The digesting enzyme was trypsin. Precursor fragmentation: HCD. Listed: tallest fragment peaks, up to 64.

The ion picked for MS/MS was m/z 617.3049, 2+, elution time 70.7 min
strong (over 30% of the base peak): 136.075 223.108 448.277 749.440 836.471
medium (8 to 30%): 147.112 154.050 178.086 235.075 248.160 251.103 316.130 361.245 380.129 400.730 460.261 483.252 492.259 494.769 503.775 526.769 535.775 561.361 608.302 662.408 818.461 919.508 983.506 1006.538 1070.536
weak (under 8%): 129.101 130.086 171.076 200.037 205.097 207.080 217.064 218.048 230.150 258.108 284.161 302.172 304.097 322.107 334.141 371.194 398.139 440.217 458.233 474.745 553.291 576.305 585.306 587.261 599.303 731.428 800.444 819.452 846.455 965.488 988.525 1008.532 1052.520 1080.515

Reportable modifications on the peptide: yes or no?
Yes. Reportable: oxidation on M3.

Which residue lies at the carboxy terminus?
Lysine, written K.

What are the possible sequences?
YSM[+15.9949]SSTLSLTK
Estimated confidence: 99%

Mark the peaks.
147.112 [y1], 248.160 [y2], 361.245 [y3], 448.277 [y4], 561.361 [y5], 662.408 [y6], 749.440 [y7], 836.471 [y8], 983.506 [y9], 492.259 [y9++], 1070.536 [y10], 535.775 [y10++], 251.103 [b2], 398.139 [b3], 129.101 [y1-H2O], 130.086 [y1-NH3], 230.150 [y2-H2O], 731.428 [y7-H2O], 818.461 [y8-H2O], 819.452 [y8-NH3], 919.508 [y9-CH4SO], 965.488 [y9-H2O], 460.261 [y9-CH4SO++], 483.252 [y9-H2O++], 1006.538 [y10-CH4SO], 1052.520 [y10-H2O], 503.775 [y10-CH4SO++], 526.769 [y10-H2O++], 334.141 [b3-CH4SO], 380.129 [b3-H2O], 223.108 [a2], 585.306 [prec-CH4SO++], 608.302 [prec-H2O++], 207.080 [internal-SM[+15.9949]-CO], 217.064 [internal-SM[+15.9949]-H2O], 235.075 [internal-SM[+15.9949]], 284.161 [internal-STL-H2O], 302.172 [internal-STL], 304.097 [internal-SM[+15.9949]S-H2O], 322.107 [internal-SM[+15.9949]S], 136.075 [immonium Y]